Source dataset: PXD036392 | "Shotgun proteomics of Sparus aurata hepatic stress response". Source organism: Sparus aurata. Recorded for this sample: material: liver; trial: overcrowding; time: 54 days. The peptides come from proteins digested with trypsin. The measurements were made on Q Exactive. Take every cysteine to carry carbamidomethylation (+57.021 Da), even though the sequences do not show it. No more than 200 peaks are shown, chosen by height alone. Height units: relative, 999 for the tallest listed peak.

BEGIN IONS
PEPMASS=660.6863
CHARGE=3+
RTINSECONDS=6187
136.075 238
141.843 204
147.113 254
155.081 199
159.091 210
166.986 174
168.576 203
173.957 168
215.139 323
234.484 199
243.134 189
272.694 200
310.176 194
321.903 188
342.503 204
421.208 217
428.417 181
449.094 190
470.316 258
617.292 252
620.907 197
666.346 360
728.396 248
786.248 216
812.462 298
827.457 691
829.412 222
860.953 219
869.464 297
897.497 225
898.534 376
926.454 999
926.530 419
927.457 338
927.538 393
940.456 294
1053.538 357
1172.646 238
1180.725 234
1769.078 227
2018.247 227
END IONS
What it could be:
1. LESLREVVQPYVQEYK (0.99)
PTMs: none | Chemical formula: C90H142N22O28 | Calculated monoisotopic mass: 1979.0364 Da | Precursor mass error: +0.3 ppm | Matched intensity: 55% | Cleavages seen: 9 of 15 | Measured neutral mass: 1979.037 Da | Order not shown by the fragments: L1-E2, S3-E6, V12-E14
Explained peaks: 147.11 y1 | 310.18 y2 | 666.35 y5 | 829.41 y6 | 926.45 y7 | 869.46 y14 2+ | 243.13 b2 | 728.40 b6 | 827.46 b7 | 926.53 b8 | 421.21 y3-H2O | 860.95 y14-NH3 2+ | 215.14 a2 | 898.53 a8 | 617.29 internal PYVQE | 136.08 imm Y | 927.46 y7 isotope | 927.54 b8 isotope